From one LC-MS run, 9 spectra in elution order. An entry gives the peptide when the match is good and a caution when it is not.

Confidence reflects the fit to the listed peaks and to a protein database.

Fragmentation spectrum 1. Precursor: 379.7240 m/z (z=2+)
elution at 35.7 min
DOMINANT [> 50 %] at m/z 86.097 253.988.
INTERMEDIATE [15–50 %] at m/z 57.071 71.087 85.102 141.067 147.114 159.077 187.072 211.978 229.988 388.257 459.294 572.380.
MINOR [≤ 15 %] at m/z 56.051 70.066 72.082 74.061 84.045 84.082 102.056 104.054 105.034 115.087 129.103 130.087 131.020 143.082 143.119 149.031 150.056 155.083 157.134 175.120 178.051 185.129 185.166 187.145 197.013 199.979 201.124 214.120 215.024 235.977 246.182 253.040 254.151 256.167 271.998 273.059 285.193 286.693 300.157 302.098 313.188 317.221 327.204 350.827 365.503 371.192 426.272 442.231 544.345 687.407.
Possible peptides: {"ADIAAAVK": "98%"}
Calculated mass: 757.4334 Da
Explained intensity: 51%
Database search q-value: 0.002
Ions assigned: immonium V (72.082); immonium K-NH3 (84.082); immonium L/I (86.097); internal-AA-CO (115.087); y(1)-H2O (129.103); y(1)-NH3 (130.087); internal-AA (143.082); y(1) (147.114); internal-IA-CO (157.134); a(2) (159.077); internal-IA (185.129); b(2) (187.072); internal-AAA (214.120); y(2) (246.182); internal-IAA (256.167); y(6)++ (286.693); b(3) (300.157); internal-AAAV (313.188); y(3) (317.221); internal-IAAA (327.204); b(4) (371.192); y(4) (388.257); b(5) (442.231); y(5) (459.294); y(6) (572.380); y(7) (687.407)

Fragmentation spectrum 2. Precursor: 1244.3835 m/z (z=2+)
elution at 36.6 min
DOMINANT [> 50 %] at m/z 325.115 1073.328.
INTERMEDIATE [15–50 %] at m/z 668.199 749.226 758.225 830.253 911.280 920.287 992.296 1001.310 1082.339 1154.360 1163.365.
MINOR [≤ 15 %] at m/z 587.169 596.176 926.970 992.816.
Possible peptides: no confident match

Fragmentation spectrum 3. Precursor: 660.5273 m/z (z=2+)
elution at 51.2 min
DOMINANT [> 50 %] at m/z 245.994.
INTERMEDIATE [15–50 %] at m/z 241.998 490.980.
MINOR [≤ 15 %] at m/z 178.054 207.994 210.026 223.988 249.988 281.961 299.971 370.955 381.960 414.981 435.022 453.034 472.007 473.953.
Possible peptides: no reliable match

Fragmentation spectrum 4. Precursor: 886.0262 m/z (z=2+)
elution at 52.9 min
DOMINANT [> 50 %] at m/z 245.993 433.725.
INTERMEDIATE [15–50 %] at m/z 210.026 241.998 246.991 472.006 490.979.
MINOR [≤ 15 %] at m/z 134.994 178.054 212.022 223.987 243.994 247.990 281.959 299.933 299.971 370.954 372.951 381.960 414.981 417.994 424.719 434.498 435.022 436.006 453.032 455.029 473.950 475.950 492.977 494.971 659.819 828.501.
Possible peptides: unknown

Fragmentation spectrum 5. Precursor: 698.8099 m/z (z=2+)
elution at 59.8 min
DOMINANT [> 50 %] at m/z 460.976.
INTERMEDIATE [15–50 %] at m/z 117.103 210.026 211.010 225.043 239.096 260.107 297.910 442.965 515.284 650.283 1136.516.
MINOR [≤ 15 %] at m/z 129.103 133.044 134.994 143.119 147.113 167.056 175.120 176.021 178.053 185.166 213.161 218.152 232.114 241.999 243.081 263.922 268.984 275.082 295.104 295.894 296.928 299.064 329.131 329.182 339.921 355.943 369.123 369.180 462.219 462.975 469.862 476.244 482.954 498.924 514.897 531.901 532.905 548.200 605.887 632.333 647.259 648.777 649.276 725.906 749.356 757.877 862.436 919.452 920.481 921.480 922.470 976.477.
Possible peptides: none found

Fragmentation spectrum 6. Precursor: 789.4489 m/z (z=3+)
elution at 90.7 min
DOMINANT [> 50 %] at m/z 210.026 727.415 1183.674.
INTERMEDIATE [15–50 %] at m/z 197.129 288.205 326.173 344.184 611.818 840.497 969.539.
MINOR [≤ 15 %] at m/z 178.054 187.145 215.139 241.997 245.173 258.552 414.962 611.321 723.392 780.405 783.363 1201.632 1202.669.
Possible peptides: no reliable match

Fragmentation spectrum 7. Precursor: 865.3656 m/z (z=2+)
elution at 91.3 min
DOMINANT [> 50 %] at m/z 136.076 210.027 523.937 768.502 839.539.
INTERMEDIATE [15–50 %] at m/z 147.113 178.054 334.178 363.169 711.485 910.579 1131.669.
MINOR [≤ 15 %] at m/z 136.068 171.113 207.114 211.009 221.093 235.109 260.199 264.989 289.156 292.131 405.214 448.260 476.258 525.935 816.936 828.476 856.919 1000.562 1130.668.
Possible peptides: not identified

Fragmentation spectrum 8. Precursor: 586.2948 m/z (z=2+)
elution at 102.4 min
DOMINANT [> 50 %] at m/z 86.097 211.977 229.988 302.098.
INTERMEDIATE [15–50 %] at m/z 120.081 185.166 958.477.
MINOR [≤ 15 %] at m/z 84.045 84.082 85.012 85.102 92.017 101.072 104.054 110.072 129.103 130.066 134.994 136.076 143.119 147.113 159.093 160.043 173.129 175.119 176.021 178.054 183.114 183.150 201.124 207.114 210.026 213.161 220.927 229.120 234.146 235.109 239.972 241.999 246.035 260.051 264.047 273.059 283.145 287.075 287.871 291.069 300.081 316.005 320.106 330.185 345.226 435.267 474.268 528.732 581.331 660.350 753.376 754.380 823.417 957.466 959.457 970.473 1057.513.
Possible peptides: no reliable match
Part of the spectrum fits: ISFYWEAVR/2 at m/z 585.80, with y(1) (175.119); b(2) (201.124); y(3) (345.226); y(4) (474.268); y(5) (660.350); y(7) (970.473); y(8) (1057.513)

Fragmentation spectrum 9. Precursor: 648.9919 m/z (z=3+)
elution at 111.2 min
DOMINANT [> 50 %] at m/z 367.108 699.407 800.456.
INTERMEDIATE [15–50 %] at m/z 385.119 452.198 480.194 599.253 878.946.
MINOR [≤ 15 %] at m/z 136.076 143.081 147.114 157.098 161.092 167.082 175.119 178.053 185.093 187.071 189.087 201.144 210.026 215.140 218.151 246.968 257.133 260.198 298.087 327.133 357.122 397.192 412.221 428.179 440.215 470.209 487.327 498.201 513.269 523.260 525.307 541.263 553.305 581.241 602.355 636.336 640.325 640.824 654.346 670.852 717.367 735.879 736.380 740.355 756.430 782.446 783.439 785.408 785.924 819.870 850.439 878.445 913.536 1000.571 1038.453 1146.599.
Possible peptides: none found

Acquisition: The proteins had been digested by trypsin. MS used: Q Exactive.